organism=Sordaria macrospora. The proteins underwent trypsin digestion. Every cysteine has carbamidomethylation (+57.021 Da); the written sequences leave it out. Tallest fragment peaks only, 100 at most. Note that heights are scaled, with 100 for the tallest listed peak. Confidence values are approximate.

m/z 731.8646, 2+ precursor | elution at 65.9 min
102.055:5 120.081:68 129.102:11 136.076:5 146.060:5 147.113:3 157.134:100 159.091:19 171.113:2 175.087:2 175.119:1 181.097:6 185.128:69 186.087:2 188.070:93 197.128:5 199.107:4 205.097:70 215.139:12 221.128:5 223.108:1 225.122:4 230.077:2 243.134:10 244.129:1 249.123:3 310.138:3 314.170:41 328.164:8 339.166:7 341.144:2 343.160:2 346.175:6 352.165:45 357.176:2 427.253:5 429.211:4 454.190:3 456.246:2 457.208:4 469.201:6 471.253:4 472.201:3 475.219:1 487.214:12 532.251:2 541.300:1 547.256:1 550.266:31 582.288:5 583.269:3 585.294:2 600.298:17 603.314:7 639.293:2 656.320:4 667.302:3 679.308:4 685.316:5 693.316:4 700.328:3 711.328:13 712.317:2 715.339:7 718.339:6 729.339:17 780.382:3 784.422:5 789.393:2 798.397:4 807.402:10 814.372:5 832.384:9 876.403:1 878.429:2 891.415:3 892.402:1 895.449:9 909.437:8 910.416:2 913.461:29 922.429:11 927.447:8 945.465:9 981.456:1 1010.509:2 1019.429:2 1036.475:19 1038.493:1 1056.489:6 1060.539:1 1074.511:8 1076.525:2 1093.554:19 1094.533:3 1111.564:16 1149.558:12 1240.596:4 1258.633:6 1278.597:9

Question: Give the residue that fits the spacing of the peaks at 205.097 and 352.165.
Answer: Gap of 147.068 observed, consistent with residue mass 147.068 for phenylalanine (F).

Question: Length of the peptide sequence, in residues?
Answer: Its length is 12 residues.

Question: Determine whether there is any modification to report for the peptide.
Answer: No modifications to list.

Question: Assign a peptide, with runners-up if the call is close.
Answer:
1. AIELNDKEPTFW, almost certain

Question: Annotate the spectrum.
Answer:
ion	m/z
immonium E	102.055
immonium F	120.081
a2	157.134
immonium W	159.091
internal PT-CO	171.113
internal PT-H2O	181.097
b2	185.128
internal PT	199.107
y1	205.097
internal IE-CO	215.139
internal TF-CO	221.128
internal IE-H2O	225.122
internal ND	230.077
internal IE	243.134
internal DK	244.129
internal TF	249.123
b3	314.170
internal PTF-H2O	328.164
internal ELN-H2O	339.166
internal LND	343.160
internal PTF	346.175
y2	352.165
internal ELN	357.176
b4	427.253
internal KEPT	456.246
internal LNDK	471.253
internal ELND	472.201
internal EPTF	475.219
internal NDKE	487.214
y4-H2O	532.251
b5	541.300
y4	550.266
b6-NH3	639.293
b6	656.320
y5	679.308
b7	784.422
y6-H2O	789.393
y6	807.402
b8-H2O	895.449
b8	913.461
y7	922.429
b9	1010.509
y8	1036.475
b10-H2O	1093.554
b10-NH3	1094.533
b10	1111.564
y9	1149.558
b11	1258.633
y10	1278.597

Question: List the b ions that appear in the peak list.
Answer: b2, b3, b4, b5, b6, b7, b8, b9, b10 and b11.